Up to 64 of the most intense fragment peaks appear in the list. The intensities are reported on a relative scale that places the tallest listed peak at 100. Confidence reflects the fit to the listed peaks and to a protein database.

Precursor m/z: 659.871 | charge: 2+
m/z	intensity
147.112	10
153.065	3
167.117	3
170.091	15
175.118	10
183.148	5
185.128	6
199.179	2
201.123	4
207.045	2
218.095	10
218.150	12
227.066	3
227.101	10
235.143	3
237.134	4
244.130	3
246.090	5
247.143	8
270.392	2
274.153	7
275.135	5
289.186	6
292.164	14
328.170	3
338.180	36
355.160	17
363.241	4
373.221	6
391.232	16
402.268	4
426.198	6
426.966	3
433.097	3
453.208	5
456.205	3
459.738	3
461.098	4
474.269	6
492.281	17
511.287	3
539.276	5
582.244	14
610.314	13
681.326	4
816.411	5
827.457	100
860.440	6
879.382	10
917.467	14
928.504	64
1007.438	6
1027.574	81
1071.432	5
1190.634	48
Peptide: KYVTPEQALAAK (prob. 0.99)
Theoretical neutral mass: 1317.7293 Da
Backbone bonds with an ion: 8 of 11
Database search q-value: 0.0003
Precursor neutral mass: 1317.727 Da
Order taken from the database: P5-A8
Ion assignments:
147.11: y1+
218.15: y2+
289.19: y3+
402.27: y4+
827.46: y8+
928.50: y9+
1027.57: y10+
1190.63: y11+
292.16: b2+
391.23: b3+
492.28: b4+
917.47: b8+
201.12: y2-NH3+
274.15: b2-H2O+
275.14: b2-NH3+
373.22: b3-H2O+
474.27: b4-H2O+
363.24: a3+
185.13: int(AL)
227.10: int(PE)
355.16: int(PEQ)
426.20: int(PEQA)
456.21: int(TPEQ)
539.28: int(PEQAL)
610.31: int(PEQALA)

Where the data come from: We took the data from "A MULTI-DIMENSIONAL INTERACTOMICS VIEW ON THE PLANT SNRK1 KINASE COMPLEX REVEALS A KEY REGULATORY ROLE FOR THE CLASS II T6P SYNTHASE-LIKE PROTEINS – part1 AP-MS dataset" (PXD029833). The sample was prepared from Arabidopsis thaliana. Proteins were subjected to digestion with trypsin.